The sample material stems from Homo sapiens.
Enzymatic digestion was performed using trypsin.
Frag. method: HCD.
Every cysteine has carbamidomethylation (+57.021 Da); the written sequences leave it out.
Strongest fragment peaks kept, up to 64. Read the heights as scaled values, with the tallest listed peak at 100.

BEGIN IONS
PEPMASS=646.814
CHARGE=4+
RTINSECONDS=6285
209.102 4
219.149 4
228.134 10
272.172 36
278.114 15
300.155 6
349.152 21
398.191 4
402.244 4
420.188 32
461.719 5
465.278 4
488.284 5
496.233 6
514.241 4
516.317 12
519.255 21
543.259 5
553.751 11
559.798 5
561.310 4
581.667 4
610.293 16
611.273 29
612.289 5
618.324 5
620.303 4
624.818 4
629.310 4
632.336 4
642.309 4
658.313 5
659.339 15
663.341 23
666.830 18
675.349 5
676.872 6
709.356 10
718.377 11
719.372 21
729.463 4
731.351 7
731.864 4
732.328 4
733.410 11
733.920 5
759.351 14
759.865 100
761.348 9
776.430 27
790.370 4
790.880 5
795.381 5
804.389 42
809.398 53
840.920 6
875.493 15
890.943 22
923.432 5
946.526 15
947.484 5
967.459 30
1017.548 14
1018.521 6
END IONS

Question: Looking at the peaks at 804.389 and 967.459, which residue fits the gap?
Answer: A residue mass of 163.063, that of tyrosine (Y), matches the observed gap of 163.070.

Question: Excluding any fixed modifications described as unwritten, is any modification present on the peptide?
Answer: No, none to report.

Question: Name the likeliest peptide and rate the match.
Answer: KGEFVNEYVGELIDEEECRLR (0.99)

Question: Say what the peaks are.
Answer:
- y12^2, 759.865
- y13^2, 809.398
- b7, 804.389
- b8, 967.459
- y14^2, 890.943
- y10^2, 666.830
- y9^2, 610.293
- y8^2, 553.751
- y11^2, 731.351
- y7^2, 496.233
- int(GEL), 300.155
- b6-17, 658.313
- b6, 675.349
- b5, 561.310
- precursor-18^4, 642.309

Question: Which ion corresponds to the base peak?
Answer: You are looking at y12^2 at m/z 759.865, which corresponds to the last 12 residues (GELIDEEECRLR), charge 2+.

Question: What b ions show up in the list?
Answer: b5, b6, b7 and b8.